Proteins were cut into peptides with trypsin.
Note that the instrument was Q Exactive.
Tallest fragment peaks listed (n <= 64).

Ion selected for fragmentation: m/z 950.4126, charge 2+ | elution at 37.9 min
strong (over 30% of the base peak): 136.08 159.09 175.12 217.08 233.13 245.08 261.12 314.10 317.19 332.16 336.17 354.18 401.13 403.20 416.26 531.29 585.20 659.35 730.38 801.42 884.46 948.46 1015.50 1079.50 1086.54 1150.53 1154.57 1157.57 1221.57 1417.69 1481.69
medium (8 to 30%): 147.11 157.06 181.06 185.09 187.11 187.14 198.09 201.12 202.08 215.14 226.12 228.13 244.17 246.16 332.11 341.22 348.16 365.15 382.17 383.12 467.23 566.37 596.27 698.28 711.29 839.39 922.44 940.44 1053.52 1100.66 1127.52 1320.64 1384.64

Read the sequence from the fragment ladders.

For the precursor at m/z 950.4126 in charge state 2+, the neutral mass is 1898.811 Da.

y series, C-terminal end first, starting from the mass of water plus a proton (19.018):
y1 175.12: +156.10 = R
y2 246.16: +71.04 = A
y3 317.19: +71.03 = A
y4 416.26: +99.07 = V
y5 531.29: +115.03 = D
y6 659.35: +128.06 = Q
y7 730.38: +71.03 = A
y8 801.42: +71.04 = A
y9 948.46: +147.04 = M(+15.99)
y10 1079.50: +131.04 = M
y11 1150.53: +71.03 = A
y12 1221.57: +71.04 = A
y13 1384.64: +163.07 = Y
y14 1481.69: +97.05 = P
MH+ exceeds the last y ion by 418.13, corresponding to an unassigned stretch

b ions: N-terminus first, starting mass one proton (1.007):
b2 245.08: +244.07 = possibly D + E, or M(+15.99) + P (order not shown)
b3 332.11: +87.03 = S

Between the cleavages of b 332.11 and y 1481.69, by the precursor mass: 87.03 = S

Partial sequence: <gap 244.07>SSPYAAMM[+15.9949]AAQDVAAR.

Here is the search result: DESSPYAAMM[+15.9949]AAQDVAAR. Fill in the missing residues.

Gap 244.07 -> DE (244.070)
Its calculated mass is 1898.814 Da, and the precursor gives 1898.811.

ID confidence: 98%
Annotation: y1 (175.12); y2 (246.16); y3 (317.19); y4 (416.26); y5 (531.29); y6 (659.35); y7 (730.38); y8 (801.42); y9 (948.46); y10 (1079.50); y11 (1150.53); y12 (1221.57); y13 (1384.64); y14 (1481.69); b2 (245.08); b3 (332.11); y9-64 (884.46); y10-64 (1015.50); y11-64 (1086.54); y12-64 (1157.57); y13-64 (1320.64); y14-64 (1417.69); b3-18 (314.10); b4-18 (401.13); a2 (217.08); int SP (185.09); int PY-28 (233.13); int PY (261.12); int PYA (332.16); int SPY (348.16); int PYAA (403.20); immonium Y (136.08)